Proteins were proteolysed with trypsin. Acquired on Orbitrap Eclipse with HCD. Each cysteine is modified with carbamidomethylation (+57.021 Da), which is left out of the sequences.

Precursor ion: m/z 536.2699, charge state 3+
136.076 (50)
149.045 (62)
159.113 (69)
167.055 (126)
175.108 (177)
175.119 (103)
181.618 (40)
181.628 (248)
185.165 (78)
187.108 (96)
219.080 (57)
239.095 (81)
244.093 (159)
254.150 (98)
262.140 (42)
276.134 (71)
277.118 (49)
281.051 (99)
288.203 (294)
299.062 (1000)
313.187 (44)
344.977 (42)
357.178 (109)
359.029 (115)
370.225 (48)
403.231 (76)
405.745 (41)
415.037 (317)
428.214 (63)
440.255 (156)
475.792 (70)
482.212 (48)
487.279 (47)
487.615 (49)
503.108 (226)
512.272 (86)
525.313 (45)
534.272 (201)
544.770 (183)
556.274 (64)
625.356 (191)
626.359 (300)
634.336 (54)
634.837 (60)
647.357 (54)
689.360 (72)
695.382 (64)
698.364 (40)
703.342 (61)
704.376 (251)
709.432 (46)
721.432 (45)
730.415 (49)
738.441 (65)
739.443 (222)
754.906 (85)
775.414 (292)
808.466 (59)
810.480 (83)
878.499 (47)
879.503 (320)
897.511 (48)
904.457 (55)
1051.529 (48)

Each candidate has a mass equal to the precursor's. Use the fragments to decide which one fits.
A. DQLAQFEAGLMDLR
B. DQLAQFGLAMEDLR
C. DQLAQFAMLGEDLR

A, DQLAQFEAGLMDLR. The counts of b and y ions that match are 14 for A, 10 for B and 10 for C.

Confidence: high
Fragment ions:
175.12  y1
244.09  b2
288.20  y2
313.19  int(QLA)
357.18  b3
403.23  y3
428.21  b4
534.27  y4
556.27  b5
647.36  y5
703.34  b6
704.38  y6
775.41  y7
904.46  y8
1051.53  y9
Probably co-isolated: TPVDVILASVG (2+, m/z 535.81): y2 175.11, y3 262.14, b5 512.27, b6 625.36, b7 738.44